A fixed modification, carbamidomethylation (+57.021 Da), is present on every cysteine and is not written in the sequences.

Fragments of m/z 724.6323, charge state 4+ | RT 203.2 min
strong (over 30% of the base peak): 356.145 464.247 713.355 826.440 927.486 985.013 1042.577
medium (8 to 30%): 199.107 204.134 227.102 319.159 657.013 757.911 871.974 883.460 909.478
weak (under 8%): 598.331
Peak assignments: 199.107: internal TP, 204.134: y2, 227.102: internal PE, 319.159: y3, 356.145: internal PEE, 464.247: b8^2, 598.331: b5, 657.013: y18^3, 713.355: b6, 757.911: y14^2, 826.440: b7, 871.974: y16^2, 909.478: b8-H2O, 927.486: b8, 985.013: y18^2, 1042.577: y10
Proposed sequence: RVNLDDITPEEVASWKPGETILLN(deam)GK
Estimated probability: 90%
Modified residues: deamidation on N24
Precursor mass error: -0.8 ppm
Intensity explained: 97%
From protein: Fumarate hydratase class I (PP_0897, Q88PF3)
Position in protein: 316-341
Order not fixed by the main ion series: R1-D5, P9-E10, E11-V12, A13-K16, P17-L23, G25-K26

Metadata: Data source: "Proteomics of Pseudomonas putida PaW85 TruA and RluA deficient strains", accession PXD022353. The sample was prepared from Pseudomonas putida KT2440. Recorded for this sample: strain: PaW85 (KT2440 isogenic); material: whole cells; genotype: truA deletion; medium: M9 glucose + casamino acids; time: mid-log phase. Enzyme: trypsin. Tandem mass spectra were obtained on LTQ Orbitrap XL.